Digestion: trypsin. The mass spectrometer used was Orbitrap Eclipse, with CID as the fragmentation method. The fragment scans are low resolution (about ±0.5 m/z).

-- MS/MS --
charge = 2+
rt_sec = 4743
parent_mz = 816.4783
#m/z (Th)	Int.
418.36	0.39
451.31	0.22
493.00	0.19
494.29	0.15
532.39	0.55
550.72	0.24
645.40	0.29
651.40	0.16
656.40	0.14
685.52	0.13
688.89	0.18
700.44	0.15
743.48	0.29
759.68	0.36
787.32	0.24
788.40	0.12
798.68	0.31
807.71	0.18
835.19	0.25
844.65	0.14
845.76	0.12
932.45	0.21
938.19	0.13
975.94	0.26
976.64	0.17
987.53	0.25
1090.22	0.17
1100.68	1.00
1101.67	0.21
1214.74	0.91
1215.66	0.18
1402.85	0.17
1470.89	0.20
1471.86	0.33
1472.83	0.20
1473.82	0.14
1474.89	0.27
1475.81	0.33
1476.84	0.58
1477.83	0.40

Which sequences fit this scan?
[TMTpro]-LNPASAEIMLLR
Estimated probability: 0.99

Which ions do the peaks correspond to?
418.36 = b1 | 532.39 = y4 or b2 | 645.40 = y5 | 700.44 = b4 | 807.71 = precursor-H2O^2 | 932.45 = y8 | 987.53 = b7 | 1100.68 = y10 | 1101.67 = y10 iso1 | 1214.74 = y11 | 1215.66 = y11 iso1